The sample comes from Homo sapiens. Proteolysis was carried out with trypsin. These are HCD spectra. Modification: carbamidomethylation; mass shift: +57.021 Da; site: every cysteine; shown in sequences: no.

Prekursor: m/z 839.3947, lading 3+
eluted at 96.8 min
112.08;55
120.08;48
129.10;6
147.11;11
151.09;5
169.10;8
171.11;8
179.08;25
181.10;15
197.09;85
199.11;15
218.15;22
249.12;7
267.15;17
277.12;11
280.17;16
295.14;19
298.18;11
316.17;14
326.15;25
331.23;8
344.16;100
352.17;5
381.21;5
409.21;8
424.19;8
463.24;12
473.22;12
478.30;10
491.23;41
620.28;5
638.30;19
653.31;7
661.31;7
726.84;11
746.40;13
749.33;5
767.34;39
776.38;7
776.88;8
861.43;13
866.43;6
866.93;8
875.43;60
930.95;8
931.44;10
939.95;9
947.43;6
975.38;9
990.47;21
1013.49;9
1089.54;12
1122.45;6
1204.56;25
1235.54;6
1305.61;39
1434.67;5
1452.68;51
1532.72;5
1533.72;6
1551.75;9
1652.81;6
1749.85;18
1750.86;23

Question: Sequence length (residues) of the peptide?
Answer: 21 amino acid residues.

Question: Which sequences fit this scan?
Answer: (ac)-PGFFFEPTVFTDVEDHMFIAK
Probability correct: 0.90

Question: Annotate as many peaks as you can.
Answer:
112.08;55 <a1+>
120.08;48 <Imm-F>
129.10;6 <y1-H2O+>
147.11;11 <y1+>
151.09;5 <?>
169.10;8 <a2+>
171.11;8 <internal-PT-CO>
179.08;25 <b2-H2O+>
181.10;15 <internal-PT-H2O>
197.09;85 <b2+>
199.11;15 <internal-PT>
218.15;22 <y2+>
249.12;7 <internal-FT>
267.15;17 <internal-FF-CO>
277.12;11 <internal-FE>
280.17;16 <internal-PTV-H2O>
295.14;19 <internal-FF>
298.18;11 <internal-PTV>
316.17;14 <a3+>
326.15;25 <b3-H2O+>
331.23;8 <y3+>
344.16;100 <b3+>
352.17;5 <internal-GFF>
381.21;5 <?>
409.21;8 <?>
424.19;8 <internal-FFE>
463.24;12 <a4+>
473.22;12 <b4-H2O+>
478.30;10 <y4+>
491.23;41 <b4+>
620.28;5 <b5-H2O+>
638.30;19 <b5+>
653.31;7 <y11++>
661.31;7 <internal-PTVFTD>
726.84;11 <y12++>
746.40;13 <y6+>
749.33;5 <b6-H2O+>
767.34;39 <b6+>
776.38;7 <y13++>
776.88;8 <y13++ iso1>
861.43;13 <y7+>
866.43;6 <y15-H2O++>
866.93;8 <y15-H2O++ iso1>
875.43;60 <y15++>
930.95;8 <y16-H2O++>
931.44;10 <y16-NH3++>
939.95;9 <y16++>
947.43;6 <b8-H2O+>
975.38;9 <?>
990.47;21 <y8+>
1013.49;9 <y17++>
1089.54;12 <y9+>
1122.45;6 <?>
1204.56;25 <y10+>
1235.54;6 <?>
1305.61;39 <y11+>
1434.67;5 <y12-H2O+>
1452.68;51 <y12+>
1532.72;5 <?>
1533.72;6 <?>
1551.75;9 <y13+>
1652.81;6 <y14+>
1749.85;18 <y15+>
1750.86;23 <y15+ iso1>

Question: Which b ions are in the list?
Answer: b2, b3, b4, b5 and b6.

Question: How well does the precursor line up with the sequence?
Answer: Referenced to the computed m/z of 839.3996, the error is -5.8 ppm.